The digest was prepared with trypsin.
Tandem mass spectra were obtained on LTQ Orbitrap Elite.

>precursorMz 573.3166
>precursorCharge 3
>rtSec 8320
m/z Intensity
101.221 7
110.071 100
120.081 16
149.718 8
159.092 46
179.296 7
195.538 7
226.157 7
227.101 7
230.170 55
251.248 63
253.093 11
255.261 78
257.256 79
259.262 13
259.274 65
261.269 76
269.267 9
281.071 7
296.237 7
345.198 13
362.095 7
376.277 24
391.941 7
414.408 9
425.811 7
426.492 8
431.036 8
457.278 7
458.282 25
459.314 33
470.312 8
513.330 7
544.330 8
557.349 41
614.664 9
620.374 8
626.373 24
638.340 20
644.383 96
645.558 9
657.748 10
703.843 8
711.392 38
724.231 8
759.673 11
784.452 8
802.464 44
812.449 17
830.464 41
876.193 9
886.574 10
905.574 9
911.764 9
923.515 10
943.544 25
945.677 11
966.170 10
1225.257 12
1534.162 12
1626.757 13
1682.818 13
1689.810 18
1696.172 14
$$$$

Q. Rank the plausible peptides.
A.
  [TMT6plex]-DLVSWIHDM[Oxidation]K[TMT6plex] - 0.99

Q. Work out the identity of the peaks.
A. y1 (376.277), y3 (638.340), b1 (345.198), b2 (458.282), b3 (557.349), b4 (644.383), b5 (830.464), b6 (943.544), y2-CH4SO (459.314), b4-H2O (626.373), b5-H2O (812.449), a5 (802.464), immonium H (110.071), immonium W (159.092), whole tag (230.170)

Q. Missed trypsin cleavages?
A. No missed cleavages.

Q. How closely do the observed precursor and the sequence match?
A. The mass error is +0.3 ppm, as the calculated m/z is 573.3164.